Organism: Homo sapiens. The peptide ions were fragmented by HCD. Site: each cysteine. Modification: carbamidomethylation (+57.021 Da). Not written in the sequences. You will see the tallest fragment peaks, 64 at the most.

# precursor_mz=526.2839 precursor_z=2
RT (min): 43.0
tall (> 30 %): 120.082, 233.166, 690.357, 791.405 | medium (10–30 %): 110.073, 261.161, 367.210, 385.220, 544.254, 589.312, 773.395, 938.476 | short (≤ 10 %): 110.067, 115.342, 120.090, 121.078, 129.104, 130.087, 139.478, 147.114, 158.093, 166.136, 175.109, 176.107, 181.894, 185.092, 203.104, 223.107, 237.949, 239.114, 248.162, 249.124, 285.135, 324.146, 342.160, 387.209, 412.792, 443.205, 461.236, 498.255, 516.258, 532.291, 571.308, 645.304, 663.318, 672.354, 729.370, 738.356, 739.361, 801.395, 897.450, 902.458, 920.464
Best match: LFTTGFHTK
ID confidence: 99%
Chemical formula: C50H74N12O13 | Calculated monoisotopic mass: 1050.5498 Da | Precursor mass error: +3.2 ppm | Precursor neutral mass: 1050.553 Da | Order not fixed by the main ion series: none
Fragment annotation:
imm(H) 110.073
imm(F) 120.082
y(1)-H2O 129.104
y(1)-NH3 130.087
y(1) 147.114
internal TT-CO 175.109
internal TT-H2O 185.092
internal TT 203.104
a(2) 233.166
internal HT 239.114
y(2) 248.162
internal FT 249.124
b(2) 261.161
internal FH 285.135
internal GFH 342.160
y(3)-H2O 367.210
y(3) 385.220
internal TGFH 443.205
y(8)-NH3²⁺ 461.236
y(4) 532.291
y(5)-H2O 571.308
y(5) 589.312
y(6)-H2O 672.354
y(6) 690.357
y(7)-H2O 773.395
y(7) 791.405
y(8)-H2O 920.464
y(8) 938.476